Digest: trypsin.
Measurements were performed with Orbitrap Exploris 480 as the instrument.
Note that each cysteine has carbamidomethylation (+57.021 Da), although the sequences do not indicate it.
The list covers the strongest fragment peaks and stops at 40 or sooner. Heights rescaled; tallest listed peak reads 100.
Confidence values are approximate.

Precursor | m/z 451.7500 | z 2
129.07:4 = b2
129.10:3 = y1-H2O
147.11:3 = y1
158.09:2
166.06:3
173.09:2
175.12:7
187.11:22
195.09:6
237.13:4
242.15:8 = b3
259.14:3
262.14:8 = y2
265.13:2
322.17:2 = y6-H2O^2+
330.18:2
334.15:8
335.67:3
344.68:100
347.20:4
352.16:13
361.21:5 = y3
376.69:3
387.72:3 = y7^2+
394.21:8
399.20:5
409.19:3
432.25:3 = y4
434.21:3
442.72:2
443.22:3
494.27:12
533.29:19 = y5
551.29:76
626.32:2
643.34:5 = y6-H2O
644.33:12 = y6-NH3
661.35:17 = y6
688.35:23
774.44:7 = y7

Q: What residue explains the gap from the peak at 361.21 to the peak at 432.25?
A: The residue matching the gap of 71.04 is alanine (A), residue mass 71.04.

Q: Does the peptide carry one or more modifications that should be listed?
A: No modifications to list.

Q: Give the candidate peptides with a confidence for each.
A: GAIQTAVDK
Certainty: high
Looks chimeric with: DVHGFATR [z=2] - y1 175.12, y3 347.20, b3 352.16, y4 494.27, y5 551.29, y6 688.35